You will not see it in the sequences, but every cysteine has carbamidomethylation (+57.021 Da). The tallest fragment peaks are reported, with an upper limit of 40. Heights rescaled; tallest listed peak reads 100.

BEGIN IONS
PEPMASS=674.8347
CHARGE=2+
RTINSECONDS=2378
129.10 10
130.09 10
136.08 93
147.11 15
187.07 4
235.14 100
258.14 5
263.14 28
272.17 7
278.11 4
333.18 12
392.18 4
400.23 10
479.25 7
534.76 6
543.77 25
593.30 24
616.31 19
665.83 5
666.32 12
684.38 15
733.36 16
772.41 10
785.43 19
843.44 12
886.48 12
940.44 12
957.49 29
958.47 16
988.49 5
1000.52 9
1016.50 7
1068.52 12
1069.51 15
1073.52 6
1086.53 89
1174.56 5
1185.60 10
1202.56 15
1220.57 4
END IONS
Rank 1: YVENARPWGEK, probability 0.99
Molecular formula: C61H89N17O18; Theoretical neutral mass: 1347.6571 Da; Precursor error: -1.7 ppm; Intensity explained: 84%; Bonds covered: 9 of 10; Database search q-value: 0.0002; Measured neutral mass: 1347.655 Da
Peaks accounted for:
147.11  y1
333.18  y3
616.31  y5
772.41  y6
843.44  y7
957.49  y8
479.25  y8^2+
1086.53  y9
543.77  y9^2+
1185.60  y10
593.30  y10^2+
263.14  b2
392.18  b3
733.36  b6
1016.50  b8
1073.52  b9
1202.56  b10
129.10  y1-H2O
130.09  y1-NH3
258.14  y2-H2O
1068.52  y9-H2O
1069.51  y9-NH3
534.76  y9-H2O^2+
235.14  a2
988.49  a8
1174.56  a10
665.83  precursor-H2O^2+
666.32  precursor-NH3^2+
136.08  imm Y
Likely also present: GEYNTTGNLGAPR (2+), giving b2 187.07, y2 272.17, y4 400.23, y7 684.38, y8 785.43, y9 886.48, y10 1000.52

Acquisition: Species of origin: Segatella baroniae B14. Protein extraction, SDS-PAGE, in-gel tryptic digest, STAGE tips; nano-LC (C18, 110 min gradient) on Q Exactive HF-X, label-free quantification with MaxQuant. Conditions of this sample: strain: B14; material: cells; medium: M2-B. Protein digestion was performed with trypsin. Fragmentation type: HCD.